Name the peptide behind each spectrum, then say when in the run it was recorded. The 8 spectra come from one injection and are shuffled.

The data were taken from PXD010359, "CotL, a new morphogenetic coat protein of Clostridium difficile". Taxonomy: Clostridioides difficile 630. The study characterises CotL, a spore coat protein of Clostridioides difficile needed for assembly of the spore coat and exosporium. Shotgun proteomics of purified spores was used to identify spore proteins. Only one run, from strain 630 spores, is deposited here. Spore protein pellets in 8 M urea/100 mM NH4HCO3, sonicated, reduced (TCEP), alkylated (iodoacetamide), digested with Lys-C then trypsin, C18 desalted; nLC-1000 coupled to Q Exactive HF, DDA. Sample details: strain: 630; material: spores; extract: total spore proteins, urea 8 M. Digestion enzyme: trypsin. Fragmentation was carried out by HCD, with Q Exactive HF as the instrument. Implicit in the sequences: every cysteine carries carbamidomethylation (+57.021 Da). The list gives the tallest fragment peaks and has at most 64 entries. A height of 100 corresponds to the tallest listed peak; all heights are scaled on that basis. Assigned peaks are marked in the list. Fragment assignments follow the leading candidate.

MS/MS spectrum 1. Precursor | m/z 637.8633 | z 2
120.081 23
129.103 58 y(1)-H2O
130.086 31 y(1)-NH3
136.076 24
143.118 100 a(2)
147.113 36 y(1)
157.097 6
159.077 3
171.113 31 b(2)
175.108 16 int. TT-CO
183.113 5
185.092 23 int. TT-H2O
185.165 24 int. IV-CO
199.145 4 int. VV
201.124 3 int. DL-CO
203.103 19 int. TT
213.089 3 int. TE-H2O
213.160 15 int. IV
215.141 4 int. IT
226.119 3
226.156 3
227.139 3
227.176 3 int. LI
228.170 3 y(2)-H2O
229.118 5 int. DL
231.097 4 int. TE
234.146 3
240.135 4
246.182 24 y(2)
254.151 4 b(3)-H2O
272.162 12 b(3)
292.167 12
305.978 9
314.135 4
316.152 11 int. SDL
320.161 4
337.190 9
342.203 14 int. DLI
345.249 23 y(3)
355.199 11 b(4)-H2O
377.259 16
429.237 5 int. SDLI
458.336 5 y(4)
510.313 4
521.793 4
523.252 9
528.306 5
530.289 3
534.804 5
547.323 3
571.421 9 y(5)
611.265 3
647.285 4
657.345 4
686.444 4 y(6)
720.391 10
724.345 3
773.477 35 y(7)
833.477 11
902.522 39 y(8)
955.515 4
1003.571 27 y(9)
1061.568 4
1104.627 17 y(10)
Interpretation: GITTESDLIVVK, 0.99
tR = 63.2 min

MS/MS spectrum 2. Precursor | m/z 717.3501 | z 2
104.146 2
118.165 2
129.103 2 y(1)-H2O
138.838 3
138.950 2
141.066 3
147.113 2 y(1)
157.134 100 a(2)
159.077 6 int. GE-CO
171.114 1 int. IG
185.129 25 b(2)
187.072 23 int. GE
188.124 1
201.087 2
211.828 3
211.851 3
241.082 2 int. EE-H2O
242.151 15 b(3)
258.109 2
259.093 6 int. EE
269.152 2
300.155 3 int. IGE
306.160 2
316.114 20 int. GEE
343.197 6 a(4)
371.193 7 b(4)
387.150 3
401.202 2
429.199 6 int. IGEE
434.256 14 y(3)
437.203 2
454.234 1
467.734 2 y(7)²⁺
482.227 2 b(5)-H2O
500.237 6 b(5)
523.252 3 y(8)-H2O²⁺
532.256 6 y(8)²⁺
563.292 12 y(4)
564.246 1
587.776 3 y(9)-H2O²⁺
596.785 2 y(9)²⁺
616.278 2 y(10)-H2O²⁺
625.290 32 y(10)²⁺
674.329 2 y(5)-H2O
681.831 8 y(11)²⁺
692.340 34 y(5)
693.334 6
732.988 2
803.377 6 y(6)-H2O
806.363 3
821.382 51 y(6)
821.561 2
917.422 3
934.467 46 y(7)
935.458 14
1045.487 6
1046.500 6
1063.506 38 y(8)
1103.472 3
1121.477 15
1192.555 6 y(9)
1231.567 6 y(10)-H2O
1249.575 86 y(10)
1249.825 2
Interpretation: AIGEELEEEMRK, 0.99
tR = 47.6 min

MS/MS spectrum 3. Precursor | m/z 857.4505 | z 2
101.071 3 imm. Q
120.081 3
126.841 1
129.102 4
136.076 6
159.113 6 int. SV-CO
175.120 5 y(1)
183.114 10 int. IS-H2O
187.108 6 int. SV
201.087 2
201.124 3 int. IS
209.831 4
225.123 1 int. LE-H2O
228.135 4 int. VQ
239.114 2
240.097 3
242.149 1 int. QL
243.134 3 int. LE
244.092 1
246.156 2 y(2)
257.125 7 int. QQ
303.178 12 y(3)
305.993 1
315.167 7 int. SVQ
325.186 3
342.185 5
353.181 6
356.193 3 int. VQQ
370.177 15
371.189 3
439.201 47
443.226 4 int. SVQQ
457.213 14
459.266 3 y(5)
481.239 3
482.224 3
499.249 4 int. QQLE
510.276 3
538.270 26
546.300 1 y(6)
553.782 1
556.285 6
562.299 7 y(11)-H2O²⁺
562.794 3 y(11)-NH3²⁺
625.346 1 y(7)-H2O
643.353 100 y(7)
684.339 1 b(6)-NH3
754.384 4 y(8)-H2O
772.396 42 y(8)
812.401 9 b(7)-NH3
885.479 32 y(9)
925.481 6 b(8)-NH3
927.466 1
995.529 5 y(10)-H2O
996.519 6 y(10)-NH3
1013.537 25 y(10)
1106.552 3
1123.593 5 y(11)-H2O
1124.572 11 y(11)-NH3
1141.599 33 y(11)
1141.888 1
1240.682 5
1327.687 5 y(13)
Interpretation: CLISVQQLEPSGVGAR, 0.99
tR = 92.7 min

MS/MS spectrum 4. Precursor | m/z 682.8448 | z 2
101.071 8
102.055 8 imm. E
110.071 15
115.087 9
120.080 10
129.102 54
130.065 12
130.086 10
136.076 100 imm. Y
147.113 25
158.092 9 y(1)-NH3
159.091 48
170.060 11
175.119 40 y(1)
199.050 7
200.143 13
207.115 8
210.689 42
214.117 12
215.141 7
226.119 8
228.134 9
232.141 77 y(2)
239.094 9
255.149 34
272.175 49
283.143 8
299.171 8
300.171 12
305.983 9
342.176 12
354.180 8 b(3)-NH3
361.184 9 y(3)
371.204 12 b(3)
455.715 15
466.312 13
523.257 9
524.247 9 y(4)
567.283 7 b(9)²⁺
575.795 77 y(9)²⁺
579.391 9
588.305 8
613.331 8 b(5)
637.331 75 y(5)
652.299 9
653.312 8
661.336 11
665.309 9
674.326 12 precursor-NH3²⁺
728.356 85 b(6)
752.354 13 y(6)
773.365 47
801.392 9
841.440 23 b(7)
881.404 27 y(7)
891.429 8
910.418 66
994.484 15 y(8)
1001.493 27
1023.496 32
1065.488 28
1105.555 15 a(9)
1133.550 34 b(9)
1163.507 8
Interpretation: VDRLEDLYEGR, 0.99
tR = 45.5 min

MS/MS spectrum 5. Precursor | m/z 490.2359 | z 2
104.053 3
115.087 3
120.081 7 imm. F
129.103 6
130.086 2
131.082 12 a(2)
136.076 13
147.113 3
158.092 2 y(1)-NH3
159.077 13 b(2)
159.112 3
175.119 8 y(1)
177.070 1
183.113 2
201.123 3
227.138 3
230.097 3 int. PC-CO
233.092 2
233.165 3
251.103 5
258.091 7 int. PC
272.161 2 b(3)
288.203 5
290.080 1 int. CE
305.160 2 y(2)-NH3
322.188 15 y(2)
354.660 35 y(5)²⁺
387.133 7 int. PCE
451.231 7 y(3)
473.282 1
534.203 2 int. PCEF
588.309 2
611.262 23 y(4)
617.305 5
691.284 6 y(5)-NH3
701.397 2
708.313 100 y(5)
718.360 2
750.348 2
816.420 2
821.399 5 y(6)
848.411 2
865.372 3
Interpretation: SAIPCEFR, 0.99
tR = 42.4 min

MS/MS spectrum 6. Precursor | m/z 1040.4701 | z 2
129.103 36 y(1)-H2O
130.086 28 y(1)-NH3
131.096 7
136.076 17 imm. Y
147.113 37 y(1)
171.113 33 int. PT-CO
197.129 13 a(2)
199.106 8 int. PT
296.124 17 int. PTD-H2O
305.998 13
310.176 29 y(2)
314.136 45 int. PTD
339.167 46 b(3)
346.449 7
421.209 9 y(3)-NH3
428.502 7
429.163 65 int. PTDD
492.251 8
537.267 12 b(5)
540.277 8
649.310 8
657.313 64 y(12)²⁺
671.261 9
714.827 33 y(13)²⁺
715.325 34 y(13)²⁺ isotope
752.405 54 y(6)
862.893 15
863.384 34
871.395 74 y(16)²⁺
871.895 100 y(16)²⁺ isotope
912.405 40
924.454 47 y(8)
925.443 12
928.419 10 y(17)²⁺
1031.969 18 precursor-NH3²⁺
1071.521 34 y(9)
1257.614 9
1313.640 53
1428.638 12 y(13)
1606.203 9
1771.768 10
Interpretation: (-17.03)-QINPTDDGGQFGDRGTQYK, 0.99
tR = 49.1 min

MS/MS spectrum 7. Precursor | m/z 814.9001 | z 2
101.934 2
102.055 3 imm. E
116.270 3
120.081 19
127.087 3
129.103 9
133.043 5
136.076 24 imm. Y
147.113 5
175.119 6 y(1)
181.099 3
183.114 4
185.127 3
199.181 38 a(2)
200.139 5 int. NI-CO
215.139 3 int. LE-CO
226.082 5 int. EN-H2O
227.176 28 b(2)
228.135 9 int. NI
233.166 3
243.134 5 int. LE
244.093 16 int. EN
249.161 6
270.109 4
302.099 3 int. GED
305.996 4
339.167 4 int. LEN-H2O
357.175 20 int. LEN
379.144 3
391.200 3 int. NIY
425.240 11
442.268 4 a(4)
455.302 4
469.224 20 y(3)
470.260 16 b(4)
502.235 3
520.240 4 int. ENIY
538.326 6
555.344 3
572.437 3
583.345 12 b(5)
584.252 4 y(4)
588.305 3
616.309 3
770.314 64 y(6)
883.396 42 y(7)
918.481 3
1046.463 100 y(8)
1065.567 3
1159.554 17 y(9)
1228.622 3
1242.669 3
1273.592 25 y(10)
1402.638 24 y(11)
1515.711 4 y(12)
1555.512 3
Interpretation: ILENIYIGEDMYR, 0.99
tR = 77.8 min

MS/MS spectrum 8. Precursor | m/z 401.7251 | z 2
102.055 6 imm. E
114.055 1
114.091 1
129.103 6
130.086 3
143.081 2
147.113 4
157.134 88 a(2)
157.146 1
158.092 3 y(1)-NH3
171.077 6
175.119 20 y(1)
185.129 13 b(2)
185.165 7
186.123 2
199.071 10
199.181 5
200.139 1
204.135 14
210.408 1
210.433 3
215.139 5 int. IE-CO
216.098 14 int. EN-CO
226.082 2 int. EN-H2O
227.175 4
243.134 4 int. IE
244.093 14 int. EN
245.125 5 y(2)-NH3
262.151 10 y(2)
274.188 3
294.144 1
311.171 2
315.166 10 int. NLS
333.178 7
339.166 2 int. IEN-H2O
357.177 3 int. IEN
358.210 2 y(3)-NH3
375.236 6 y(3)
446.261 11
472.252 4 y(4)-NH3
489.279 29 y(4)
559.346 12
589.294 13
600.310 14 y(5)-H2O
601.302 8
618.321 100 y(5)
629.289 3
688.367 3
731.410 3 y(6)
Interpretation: AIENLSR, 0.99
tR = 23.2 min